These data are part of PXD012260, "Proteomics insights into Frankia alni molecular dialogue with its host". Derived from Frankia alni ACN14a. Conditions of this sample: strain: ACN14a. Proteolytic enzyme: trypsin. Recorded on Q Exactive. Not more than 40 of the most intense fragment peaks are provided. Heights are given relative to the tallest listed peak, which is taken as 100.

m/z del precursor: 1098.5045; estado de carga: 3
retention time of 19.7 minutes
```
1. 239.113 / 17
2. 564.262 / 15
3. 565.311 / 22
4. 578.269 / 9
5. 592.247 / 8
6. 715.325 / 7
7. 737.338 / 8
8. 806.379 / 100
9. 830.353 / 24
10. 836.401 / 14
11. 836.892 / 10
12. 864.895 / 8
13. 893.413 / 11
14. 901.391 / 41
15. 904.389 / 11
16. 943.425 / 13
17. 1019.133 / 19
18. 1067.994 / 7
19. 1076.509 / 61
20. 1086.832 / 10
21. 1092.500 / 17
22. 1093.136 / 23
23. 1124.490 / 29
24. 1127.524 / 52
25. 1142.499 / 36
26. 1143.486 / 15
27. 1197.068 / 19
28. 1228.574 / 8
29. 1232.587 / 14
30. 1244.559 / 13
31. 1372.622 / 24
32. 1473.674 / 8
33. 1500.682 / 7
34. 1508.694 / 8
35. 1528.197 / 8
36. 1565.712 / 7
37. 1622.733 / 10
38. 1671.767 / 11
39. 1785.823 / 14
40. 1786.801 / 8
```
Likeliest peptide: THGPGQHDAPGSPPTAGGPTTGSTPSHPGGYGAER
Probability: 0.90
Modified residues: none
Molecular formula: C138H205N45O50
Monoisotopic mass: 3292.4882 Da
Error: +1.1 ppm
Intensity explained: 83%
Protein's organism: Frankia alni
Measured neutral mass: 3292.492 Da
Order not fixed by the main ion series: T1-H2, G3-Q6, P10-S12, P13-A16, P19-T20, G22-S23, P25-H27, P28-R35
Ion assignments: 806.379 is y8, 1127.524 is y11, 564.262 is y11++, 1228.574 is y12, 1372.622 is y14, 1473.674 is y15, 737.338 is y15++, 1671.767 is y17, 836.401 is y17++, 864.895 is y18++, 1785.823 is y19, 893.413 is y19++, 1076.509 is y23++, 1197.068 is y26++, 1232.587 is y27++, 1528.197 is y33++, 1019.133 is y33+++, 239.113 is b2, 578.269 is b6, 715.325 is b7, 830.353 is b8, 901.391 is b9, 1142.499 is b12, 1508.694 is b16, 1565.712 is b17, 1622.733 is b18, 1244.559 is b27++, 1067.994 is y23-NH3++, 1124.490 is b12-H2O, 1092.500 is precursor-H2O+++